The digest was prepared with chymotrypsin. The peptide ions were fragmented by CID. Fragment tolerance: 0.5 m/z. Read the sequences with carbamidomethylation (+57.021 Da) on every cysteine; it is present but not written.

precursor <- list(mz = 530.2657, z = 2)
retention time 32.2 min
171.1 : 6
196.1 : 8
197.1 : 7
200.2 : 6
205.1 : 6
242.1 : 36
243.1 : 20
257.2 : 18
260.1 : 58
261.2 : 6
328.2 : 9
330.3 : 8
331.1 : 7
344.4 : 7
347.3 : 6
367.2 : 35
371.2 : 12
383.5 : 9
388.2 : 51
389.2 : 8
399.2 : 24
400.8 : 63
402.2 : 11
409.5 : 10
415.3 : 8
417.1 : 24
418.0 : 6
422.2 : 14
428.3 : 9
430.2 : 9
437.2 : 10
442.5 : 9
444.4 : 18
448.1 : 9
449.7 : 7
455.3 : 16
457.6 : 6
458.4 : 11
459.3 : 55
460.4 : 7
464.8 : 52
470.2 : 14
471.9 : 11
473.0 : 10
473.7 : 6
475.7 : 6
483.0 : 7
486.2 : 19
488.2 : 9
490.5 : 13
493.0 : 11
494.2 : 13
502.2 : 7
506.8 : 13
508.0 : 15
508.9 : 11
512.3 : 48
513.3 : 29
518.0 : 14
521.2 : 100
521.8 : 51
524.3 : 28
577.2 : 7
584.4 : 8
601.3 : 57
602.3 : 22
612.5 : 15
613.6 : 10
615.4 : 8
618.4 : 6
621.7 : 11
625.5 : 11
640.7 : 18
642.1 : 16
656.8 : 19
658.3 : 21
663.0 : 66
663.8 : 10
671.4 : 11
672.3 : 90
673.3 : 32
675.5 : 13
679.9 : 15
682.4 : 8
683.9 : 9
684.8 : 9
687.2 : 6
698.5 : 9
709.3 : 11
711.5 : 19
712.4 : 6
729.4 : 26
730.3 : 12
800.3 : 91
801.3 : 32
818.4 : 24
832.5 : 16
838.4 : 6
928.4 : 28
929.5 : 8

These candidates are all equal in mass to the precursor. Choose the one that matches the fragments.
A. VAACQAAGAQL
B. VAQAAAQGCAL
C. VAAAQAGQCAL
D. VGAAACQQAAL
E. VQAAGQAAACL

The answer is VAACQAAGAQL, option A. Matches (b and y ions) = 14 for A, 4 for B, 5 for C, 4 for D and 2 for E.

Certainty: confident, 99%
Peak identities: 171.1: b2+, 242.1: b3+, 260.1: y2+, 371.2: y4-NH3+, 388.2: y4+, 389.2: y4+ 13C, 402.2: b4+, 459.3: y5+, 460.4: y5+ 13C, 502.2: a5+, 512.3: b5-H2O+, 521.2: precursor-H2O++, 601.3: b6+, 602.3: b6+ 13C, 658.3: y7+, 672.3: b7+, 673.3: b7+ 13C, 729.4: b8+, 730.3: b8+ 13C, 800.3: b9+, 801.3: b9+ 13C, 818.4: y8+, 928.4: b10+, 929.5: b10+ 13C